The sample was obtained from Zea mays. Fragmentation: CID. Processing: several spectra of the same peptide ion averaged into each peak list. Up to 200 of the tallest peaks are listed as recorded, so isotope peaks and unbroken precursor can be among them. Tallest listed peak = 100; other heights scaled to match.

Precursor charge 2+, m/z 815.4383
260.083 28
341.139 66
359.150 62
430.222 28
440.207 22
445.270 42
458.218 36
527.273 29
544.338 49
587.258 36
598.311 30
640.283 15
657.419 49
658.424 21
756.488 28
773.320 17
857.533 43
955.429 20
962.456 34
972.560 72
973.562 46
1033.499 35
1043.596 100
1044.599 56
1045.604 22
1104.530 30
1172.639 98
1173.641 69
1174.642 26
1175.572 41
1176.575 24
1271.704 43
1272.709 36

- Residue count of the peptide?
  Peptide length = 17 residues.

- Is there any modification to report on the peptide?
  No modification to report.

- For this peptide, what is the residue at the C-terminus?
  Lysine, symbol K.

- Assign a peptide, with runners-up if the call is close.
  DGSVVEADTVIVGIGAK, probability 99%

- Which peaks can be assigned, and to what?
  445.270 = y5, 544.338 = y6, 657.419 = y7, 756.488 = y8, 857.533 = y9, 972.560 = y10, 1043.596 = y11, 1172.639 = y12, 1271.704 = y13, 260.083 = b3, 359.150 = b4, 458.218 = b5, 587.258 = b6, 773.320 = b8, 341.139 = b4-H2O, 440.207 = b5-H2O, 640.283 = b7-H2O, 955.429 = b10-H2O, 430.222 = a5, 658.424 = y7 13C, 973.562 = y10 13C, 1044.599 = y11 13C, 1045.604 = y11 13C2, 1173.641 = y12 13C, 1174.642 = y12 13C2, 1272.709 = y13 13C

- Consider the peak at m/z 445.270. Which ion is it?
  Assignment for m/z 445.270: y5, i.e. the last 5 residues (GIGAK), charge 1+.

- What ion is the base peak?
  The ion y11 gives the peak at m/z 1043.596; it corresponds to the last 11 residues (ADTVIVGIGAK), charge 1+.

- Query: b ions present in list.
  b3, b4, b5, b6 and b8.

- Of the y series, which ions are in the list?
  y5, y6, y7, y8, y9, y10, y11, y12 and y13.